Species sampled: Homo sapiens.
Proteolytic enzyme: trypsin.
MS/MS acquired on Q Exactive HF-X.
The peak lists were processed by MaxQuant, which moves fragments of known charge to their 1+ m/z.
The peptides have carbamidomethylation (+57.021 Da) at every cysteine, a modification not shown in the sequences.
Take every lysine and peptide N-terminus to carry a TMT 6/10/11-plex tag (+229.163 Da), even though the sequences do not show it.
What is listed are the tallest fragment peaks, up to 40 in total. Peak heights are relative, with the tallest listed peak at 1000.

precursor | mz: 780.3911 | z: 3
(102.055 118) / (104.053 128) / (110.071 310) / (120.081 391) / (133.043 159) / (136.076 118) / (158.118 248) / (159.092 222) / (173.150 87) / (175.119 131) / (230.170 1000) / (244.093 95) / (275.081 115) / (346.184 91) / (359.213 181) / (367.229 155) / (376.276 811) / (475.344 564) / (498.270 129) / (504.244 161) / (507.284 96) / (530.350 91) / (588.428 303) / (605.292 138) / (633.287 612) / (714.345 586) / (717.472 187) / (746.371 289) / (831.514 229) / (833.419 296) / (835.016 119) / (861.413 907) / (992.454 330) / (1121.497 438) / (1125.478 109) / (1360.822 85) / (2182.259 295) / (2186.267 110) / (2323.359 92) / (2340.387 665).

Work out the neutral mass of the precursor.
2338.151 Da, i.e. (m/z − 1.00728) × 3.

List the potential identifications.
HMSEFMECNLNELVK
Confidence: 0.99

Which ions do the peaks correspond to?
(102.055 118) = imm E / (104.053 128) = imm M / (110.071 310) = imm H / (120.081 391) = imm F / (133.043 159) = imm C(cam) / (136.076 118) = ? / (158.118 248) = ? / (159.092 222) = ? / (173.150 87) = ? / (175.119 131) = ? / (230.170 1000) = whole tag / (244.093 95) = NE internal / (275.081 115) = CN internal / (346.184 91) = ? / (359.213 181) = ? / (367.229 155) = b1 / (376.276 811) = y1 / (475.344 564) = y2 / (498.270 129) = b2 / (504.244 161) = ? / (507.284 96) = ? / (530.350 91) = ? / (588.428 303) = y3 / (605.292 138) = ? / (633.287 612) = ? / (714.345 586) = b4 / (717.472 187) = y4 / (746.371 289) = ? / (831.514 229) = y5 / (833.419 296) = a5 / (835.016 119) = ? / (861.413 907) = b5 / (992.454 330) = b6 / (1121.497 438) = b7 / (1125.478 109) = ? / (1360.822 85) = ? / (2182.259 295) = ? / (2186.267 110) = ? / (2323.359 92) = ? / (2340.387 665) = ?.

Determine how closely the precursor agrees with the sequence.
The error is -0.5 ppm relative to the theoretical m/z of 780.3915.

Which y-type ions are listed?
y1, y2, y3, y4 and y5.